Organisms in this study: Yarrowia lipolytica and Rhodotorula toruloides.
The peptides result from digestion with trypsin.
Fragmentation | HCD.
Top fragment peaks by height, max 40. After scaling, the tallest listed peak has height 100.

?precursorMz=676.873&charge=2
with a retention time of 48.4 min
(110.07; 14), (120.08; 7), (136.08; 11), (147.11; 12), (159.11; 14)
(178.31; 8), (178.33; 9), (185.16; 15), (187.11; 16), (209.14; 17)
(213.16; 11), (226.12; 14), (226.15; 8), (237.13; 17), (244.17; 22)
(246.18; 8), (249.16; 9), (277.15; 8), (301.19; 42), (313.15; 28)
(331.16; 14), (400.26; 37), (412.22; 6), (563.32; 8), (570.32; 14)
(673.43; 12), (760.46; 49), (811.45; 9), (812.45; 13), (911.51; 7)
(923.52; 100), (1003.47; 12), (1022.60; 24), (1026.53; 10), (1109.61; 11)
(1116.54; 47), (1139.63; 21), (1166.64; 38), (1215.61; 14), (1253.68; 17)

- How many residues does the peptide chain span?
  Residue count: 13.

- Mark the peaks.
  147.11 (y1); 246.18 (y2); 673.43 (y6); 760.46 (y7); 923.52 (y8); 1022.60 (y9); 1109.61 (y10); 1166.64 (y11); 1253.68 (y12); 187.11 (b2); 331.16 (b4); 226.12 (b3-18); 313.15 (b4-18); 412.22 (b5-18); 159.11 (a2); 185.16 (int. LV-28); 213.16 (int. LV); 136.08 (immonium Y)

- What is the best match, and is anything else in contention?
  VSGSVYSTNLVVK
How sure: very high

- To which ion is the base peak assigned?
  The ion at m/z 923.52 is y8, corresponding to the last 8 residues (YSTNLVVK), charge 1+.

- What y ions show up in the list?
  y1, y2, y6, y7, y8, y9, y10, y11 and y12.

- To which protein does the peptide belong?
  BY PROTMAP: gi|472587548|gb|EMS25044.1| protein of GFA family [Rhodosporidium toruloides NP11] gi|647398596|emb|CDR42637.1| RHTO0S07e02432g1_1 [Rhodosporidium toruloides] (FGENESH: predicted gene_7.46, A0A0K3CH05, Rhodotorula toruloides), residues 35 to 47.

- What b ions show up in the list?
  b2 and b4.